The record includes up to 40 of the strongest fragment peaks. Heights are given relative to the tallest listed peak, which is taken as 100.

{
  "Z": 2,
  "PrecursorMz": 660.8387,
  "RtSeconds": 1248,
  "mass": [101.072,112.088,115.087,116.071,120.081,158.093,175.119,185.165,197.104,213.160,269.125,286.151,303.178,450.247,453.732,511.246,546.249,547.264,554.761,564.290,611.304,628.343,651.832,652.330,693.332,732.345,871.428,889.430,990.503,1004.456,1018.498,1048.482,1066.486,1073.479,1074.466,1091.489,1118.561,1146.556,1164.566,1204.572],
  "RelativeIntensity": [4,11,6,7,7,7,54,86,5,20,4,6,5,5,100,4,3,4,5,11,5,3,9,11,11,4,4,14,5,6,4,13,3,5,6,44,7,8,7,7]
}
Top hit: VISDGRENFQR [near certain, 99%]
Calculated mass: 1319.6582 Da
Precursor mass error: +3.5 ppm
Bonds covered: 9 of 10
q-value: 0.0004
Marked peaks: 175.119 y1, 303.178 y2, 450.247 y3, 564.290 y4, 693.332 y5, 453.732 y7++, 511.246 y8++, 554.761 y9++, 611.304 y10++, 213.160 b2, 628.343 b6, 871.428 b8, 1018.498 b9, 1146.556 b10, 158.093 y1-NH3, 286.151 y2-NH3, 547.264 y4-NH3, 889.430 y7-NH3, 1004.456 y8-NH3, 1091.489 y9-NH3, 546.249 y9-NH3++, 1204.572 y10-NH3, 185.165 a2, 990.503 a9, 1118.561 a10, 651.832 precursor-H2O++, 652.330 precursor-NH3++, 101.072 immonium Q, 112.088 immonium R-NH3, 120.081 immonium F

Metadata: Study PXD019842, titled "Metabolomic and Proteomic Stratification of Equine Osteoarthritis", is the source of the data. The sample analysed here came from Equus caballus. Experimental condition: material: synovial fluid; extract: native (no depletion). The protease used was trypsin. Run on Q Exactive.